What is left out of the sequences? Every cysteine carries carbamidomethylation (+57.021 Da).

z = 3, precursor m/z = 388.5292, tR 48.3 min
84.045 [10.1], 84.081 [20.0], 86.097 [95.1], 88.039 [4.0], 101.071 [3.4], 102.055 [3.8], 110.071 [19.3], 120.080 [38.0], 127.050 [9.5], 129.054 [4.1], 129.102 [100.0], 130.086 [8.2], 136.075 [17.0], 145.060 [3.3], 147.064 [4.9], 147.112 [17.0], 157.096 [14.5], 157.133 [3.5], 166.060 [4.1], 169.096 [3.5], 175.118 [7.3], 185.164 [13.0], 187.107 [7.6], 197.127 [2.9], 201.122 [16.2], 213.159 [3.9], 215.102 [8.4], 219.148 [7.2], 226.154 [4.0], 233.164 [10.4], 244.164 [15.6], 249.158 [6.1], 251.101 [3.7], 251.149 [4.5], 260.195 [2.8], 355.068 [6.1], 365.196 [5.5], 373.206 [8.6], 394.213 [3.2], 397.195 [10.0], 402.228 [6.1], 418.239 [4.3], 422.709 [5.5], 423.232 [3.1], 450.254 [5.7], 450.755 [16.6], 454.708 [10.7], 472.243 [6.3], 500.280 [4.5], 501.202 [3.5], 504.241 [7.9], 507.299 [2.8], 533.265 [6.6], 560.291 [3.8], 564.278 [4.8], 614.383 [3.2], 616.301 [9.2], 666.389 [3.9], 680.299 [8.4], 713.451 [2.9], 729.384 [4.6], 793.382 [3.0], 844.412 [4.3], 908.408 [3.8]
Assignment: GVVDIM(+15.99)DRDK
Assignment confidence: 99%
Modifications: oxidation on M6
Mass error: +0.5 ppm
Share of listed intensity explained: 55%
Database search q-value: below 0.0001
Source protein: Desmoplakin b (LOC115591463, A0A671W225)
Residues: 1809-1818
Neutral mass: 1162.566 Da
Residues whose order the peaks leave open: G1-V2, R8-D9
Fragment ions:
84.081 → imm(K-NH3)
86.097 → imm(L/I)
88.039 → imm(D)
129.102 → a2
130.086 → y1-NH3
147.112 → y1
157.096 → b2
187.107 → internal VD-CO
215.102 → internal VD
365.196 → y6-CH4SO^2
397.195 → y6^2
418.239 → y3
422.709 → y7-CH4SO^2
454.708 → y7^2
472.243 → y8-CH4SO^2
504.241 → y8^2
533.265 → y4
616.301 → y5-CH4SO
680.299 → y5
729.384 → y6-CH4SO
793.382 → y6
844.412 → y7-CH4SO
908.408 → y7

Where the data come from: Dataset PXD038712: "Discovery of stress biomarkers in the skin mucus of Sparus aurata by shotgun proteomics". The sample was sourced from Sparus aurata. Recorded for this sample: material: skin mucus; treatment: hypoxia. Proteins were proteolysed with trypsin. These spectra were measured on Q Exactive.